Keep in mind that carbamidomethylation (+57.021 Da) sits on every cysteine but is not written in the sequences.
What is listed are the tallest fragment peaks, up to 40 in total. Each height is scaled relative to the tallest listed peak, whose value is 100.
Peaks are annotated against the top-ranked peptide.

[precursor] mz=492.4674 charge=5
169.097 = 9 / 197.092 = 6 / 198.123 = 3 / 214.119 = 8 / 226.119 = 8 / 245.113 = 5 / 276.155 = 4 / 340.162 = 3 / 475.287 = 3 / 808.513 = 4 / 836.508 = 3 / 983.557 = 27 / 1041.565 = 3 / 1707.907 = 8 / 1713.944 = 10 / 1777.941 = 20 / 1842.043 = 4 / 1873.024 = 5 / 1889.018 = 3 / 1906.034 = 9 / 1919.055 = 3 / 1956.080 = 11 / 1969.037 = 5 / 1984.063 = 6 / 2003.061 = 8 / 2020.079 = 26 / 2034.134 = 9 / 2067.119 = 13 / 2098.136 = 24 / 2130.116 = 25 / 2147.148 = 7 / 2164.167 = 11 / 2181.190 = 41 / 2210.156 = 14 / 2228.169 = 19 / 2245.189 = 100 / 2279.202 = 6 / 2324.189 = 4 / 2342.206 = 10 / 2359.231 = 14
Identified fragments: 276.16: y2 +KE, 475.29: y4 +KA, 1777.94: y15, 1906.03: y16 +K, 2020.08: y17 +N, 2245.19: y19 +PQ, 2359.23: y20 +N, 214.12: b2 +VN, 1713.94: y15-64, 1842.04: y16-64, 1889.02: y16-17, 1956.08: y17-64, 2003.06: y17-17, 2130.12: y18-18, 2181.19: y19-64, 2228.17: y19-17, 2342.21: y20-17, 197.09: b2-17, 198.12: internal PQ-28, 226.12: internal PQ, 340.16: internal NPQ
First choice: VNPQNKAARLQISM(ox)CQKKAKE (confidence 0.90)
Modifications: oxidation on M14; Calculated monoisotopic mass: 2457.2944 Da; Error: +2.5 ppm; Share of listed intensity explained: 67%; Backbone bonds with an ion: 7 of 20

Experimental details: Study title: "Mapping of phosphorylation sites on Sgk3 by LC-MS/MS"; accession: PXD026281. The sample is from Homo sapiens. The study maps phosphorylation sites on recombinant human Sgk3 kinase purified from two expression hosts, insect Sf9 cells and human HEK 293T cells, to check stimulation loop, turn motif and hydrophobic motif phosphorylation. Each purified protein was digested with GluC and analysed by LC-MS/MS. Affinity- and ion-exchange-purified Sgk3 was reduced, alkylated with iodoacetamide, digested with GluC in urea/ammonium bicarbonate, and desalted on C18 stagetips. Nano-LC on a C18 column with a 60 min gradient, then data-dependent HCD on a Q Exactive HF or HF-X. Experimental condition: strain: HEK 293T cells (expression host); material: purified recombinant Sgk3 protein; extract: GluC digest. Proteolysis was carried out with Glu-C. Charge deconvolution was applied to those fragments whose charge was readable.